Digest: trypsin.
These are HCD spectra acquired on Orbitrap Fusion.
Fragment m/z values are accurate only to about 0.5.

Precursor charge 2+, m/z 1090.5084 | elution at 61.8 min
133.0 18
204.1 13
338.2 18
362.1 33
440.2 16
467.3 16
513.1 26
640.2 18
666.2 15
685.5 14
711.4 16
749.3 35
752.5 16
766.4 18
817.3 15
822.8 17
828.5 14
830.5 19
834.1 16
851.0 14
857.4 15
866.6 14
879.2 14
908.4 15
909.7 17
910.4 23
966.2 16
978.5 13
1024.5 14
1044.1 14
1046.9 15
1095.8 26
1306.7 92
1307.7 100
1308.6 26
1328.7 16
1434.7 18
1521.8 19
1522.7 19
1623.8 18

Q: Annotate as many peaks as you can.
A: 1306.7 = y11, 362.1 = b3, 1521.8 = y13, 1522.7 = y13 iso1, 338.2 = y2, 1434.7 = y12, 467.3 = y3, 752.5 = y13-H2O²⁺, 1046.9 = y18²⁺, 857.4 = b8-NH3

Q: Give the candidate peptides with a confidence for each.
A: {"SNC(cam)PVTSQPDWGSVVVEYR": 0.99}

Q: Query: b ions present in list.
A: b3.

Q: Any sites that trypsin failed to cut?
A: None.

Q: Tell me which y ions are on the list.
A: y2, y3, y11, y12, y13 and y18.